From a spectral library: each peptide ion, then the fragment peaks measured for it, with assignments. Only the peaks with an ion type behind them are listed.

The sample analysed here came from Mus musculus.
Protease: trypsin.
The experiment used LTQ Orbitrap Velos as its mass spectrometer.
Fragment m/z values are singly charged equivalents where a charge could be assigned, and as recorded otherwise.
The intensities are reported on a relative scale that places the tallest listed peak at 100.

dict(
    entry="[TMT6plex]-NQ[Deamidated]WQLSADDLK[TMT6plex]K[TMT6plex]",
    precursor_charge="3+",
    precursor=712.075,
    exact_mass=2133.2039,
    peak_mz=[230.171, 344.214, 376.277, 473.257, 787.396, 846.621, 900.485, 961.648, 1173.576, 1234.750, 1288.608, 1347.831, 1661.967, 2134.219],
    relInt=[4, 1, 2, 2, 2, 6, 1, 4, 2, 2, 4, 1, 2, 100],
    annotation=["intact tag", "b1", "y1", "b2", "b4", "y3", "b5", "y4", "b8", "y7", "b9", "y8", "y10", "parent"]
)
Probability correct: 0.90
Alternatives: [TMT6plex]-N[Deamidated]QWQLSADDLK[TMT6plex]K[TMT6plex] [0.10]

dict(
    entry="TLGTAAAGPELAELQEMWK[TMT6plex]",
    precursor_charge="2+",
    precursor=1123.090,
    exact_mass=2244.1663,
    peak_mz=[145.098, 155.081, 173.092, 187.144, 201.088, 212.104, 215.140, 226.120, 227.103, 230.113, 230.171, 244.129, 254.151, 272.161, 284.126, 301.153, 340.187, 355.196, 371.195, 373.212, 376.278, 426.237, 444.237, 562.355, 693.396, 822.435, 933.479, 950.497, 1063.584, 1192.615, 1263.658, 1602.853],
    relInt=[13, 15, 22, 77, 16, 46, 60, 32, 38, 24, 71, 29, 23, 40, 25, 22, 25, 20, 19, 14, 100, 26, 14, 83, 75, 69, 28, 43, 44, 37, 59, 20],
    annotation=["internal TA-28", "internal GP", "internal TA", "a2", "internal AE", "internal GTA-18", "b2", "internal AGP", "internal PE", "internal GTA", "intact tag", "internal TAA", "b3-18", "b3", "internal GPE", "internal GTAA", "internal PEL", "b4-18", "internal ELQ", "b4", "y1", "b5-18", "b5", "y2", "y3", "y4", "y5-17", "y5", "y6", "y7", "y8", "y11"]
)
Probability correct: 0.99

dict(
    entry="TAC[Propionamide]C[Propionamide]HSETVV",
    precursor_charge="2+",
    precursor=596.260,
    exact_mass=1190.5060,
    peak_mz=[110.071, 118.086, 145.097, 155.082, 173.092, 173.129, 201.124, 207.088, 217.155, 225.099, 284.118, 312.113, 321.106, 347.138, 349.102, 354.141, 381.134, 399.148, 437.665, 455.188, 486.159, 528.187, 557.201, 573.193, 630.250, 640.238, 658.244, 727.264, 745.277, 846.328, 856.310, 874.320, 947.375, 957.355, 975.370],
    relInt=[27, 28, 100, 4, 32, 18, 5, 3, 12, 12, 5, 16, 3, 6, 4, 6, 7, 5, 4, 5, 20, 4, 3, 10, 13, 3, 11, 6, 15, 6, 18, 19, 3, 23, 9],
    annotation=["immonium H", "y1", "a2", "b2-18", "b2", "internal TV-28", "internal TV", "internal HS-18", "y2", "internal HS", "internal C[Propionamide]H-28", "internal C[Propionamide]H", "internal C[Propionamide]C[Propionamide]-28", "b3", "internal C[Propionamide]C[Propionamide]", "internal HSE", "internal C[Propionamide]HS-18", "internal C[Propionamide]HS", "b7^2", "internal HSET", "internal C[Propionamide]C[Propionamide]H", "internal C[Propionamide]HSE", "internal AC[Propionamide]C[Propionamide]H", "internal C[Propionamide]C[Propionamide]HS", "a5", "b5-18", "b5", "b6-18", "b6", "a7", "b7-18", "b7", "a8", "b8-18", "b8"]
)
Probability correct: 0.99

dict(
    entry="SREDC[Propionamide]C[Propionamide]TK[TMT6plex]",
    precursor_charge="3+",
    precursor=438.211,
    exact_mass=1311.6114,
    peak_mz=[227.113, 230.171, 244.140, 326.187, 331.631, 373.181, 376.275, 459.312, 470.200, 477.322, 488.209, 634.260, 645.230, 651.368, 662.255, 808.304, 836.301],
    relInt=[5, 10, 4, 3, 2, 3, 83, 5, 3, 100, 82, 18, 2, 16, 57, 4, 6],
    annotation=["b2-17", "intact tag", "b2", "y3^2", "b5^2", "b3", "y1", "y2-18", "b4-18", "y2", "b4", "a5", "b5-17", "y3", "b5", "a6", "b6"]
)
Probability correct: 0.99

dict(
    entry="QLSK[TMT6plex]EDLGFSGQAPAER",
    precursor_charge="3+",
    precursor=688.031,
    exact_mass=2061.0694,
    peak_mz=[101.071, 102.056, 120.081, 175.119, 186.088, 201.125, 214.155, 225.124, 230.170, 235.109, 236.630, 242.149, 245.078, 375.204, 399.238, 455.225, 472.253, 513.300, 541.812, 542.304, 543.289, 602.339, 669.418, 671.346, 711.347, 728.369, 815.402, 912.500, 913.486, 930.520, 944.489, 962.472, 1019.493, 1083.589, 1100.626, 1132.578, 1229.678, 1733.904, 1820.936, 1934.031],
    relInt=[10, 5, 50, 15, 3, 4, 35, 6, 12, 4, 5, 9, 5, 4, 6, 10, 47, 5, 9, 9, 33, 8, 17, 12, 3, 60, 100, 25, 41, 6, 4, 33, 90, 22, 7, 27, 6, 11, 57, 6],
    annotation=["a1", "immonium E", "immonium F", "y1", "internal GQ", "internal LS", "a2", "b2-17", "intact tag", "internal FS", "y4^2", "b2", "internal ED", "y3", "b5-18^2", "y4-17", "y4", "b7-18^2", "b8-18^2", "b8-17^2", "y5", "internal K[TMT6plex]ED", "b4-17", "y6", "y7-17", "y7", "y8", "b6-18", "b6-17", "b6", "b16^2", "y9", "y10", "b8-17", "b8", "y11", "b9-18", "y14", "y15", "y16"]
)
Probability correct: 0.99